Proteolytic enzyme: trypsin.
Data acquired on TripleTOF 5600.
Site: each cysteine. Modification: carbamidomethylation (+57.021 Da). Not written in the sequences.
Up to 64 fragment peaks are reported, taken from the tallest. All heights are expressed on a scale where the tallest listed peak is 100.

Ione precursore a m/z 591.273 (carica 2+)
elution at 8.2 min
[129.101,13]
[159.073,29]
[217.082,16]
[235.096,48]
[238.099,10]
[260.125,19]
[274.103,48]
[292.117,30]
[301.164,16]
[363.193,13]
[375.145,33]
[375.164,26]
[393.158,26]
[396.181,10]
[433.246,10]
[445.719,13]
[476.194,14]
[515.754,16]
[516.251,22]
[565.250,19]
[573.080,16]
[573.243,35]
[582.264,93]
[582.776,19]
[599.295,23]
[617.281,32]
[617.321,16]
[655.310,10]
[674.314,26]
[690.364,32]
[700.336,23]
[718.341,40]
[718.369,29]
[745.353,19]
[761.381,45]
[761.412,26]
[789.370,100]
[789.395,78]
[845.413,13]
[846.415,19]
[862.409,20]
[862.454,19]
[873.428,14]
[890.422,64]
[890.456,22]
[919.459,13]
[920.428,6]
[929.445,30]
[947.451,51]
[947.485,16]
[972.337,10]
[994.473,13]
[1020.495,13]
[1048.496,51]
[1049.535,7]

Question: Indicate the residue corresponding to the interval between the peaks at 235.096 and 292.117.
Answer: The two peaks differ by 57.021; this matches glycine (G), residue mass 57.021.

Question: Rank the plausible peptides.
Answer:
- RSGASGTTATGTD (almost certain, 99%)

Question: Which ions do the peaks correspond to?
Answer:
159.07  int(AS)
217.08  y2-H2O
235.10  y2
260.13  int(GTT)
274.10  y3-H2O
292.12  y3
301.16  b3
375.15  y4-H2O
393.16  y4
445.72  b10++
515.75  b12-H2O++
516.25  b6
565.25  y6
582.26  precursor-H2O++
582.78  precursor-NH3++
599.30  b7-H2O
617.28  b7
700.34  b8-H2O
718.34  b8
761.38  a9
789.40  b9
873.43  b10-NH3
890.42  b10
919.46  a11
920.43  y11-H2O
929.45  b11-H2O
947.45  b11
1020.50  a12
1048.50  b12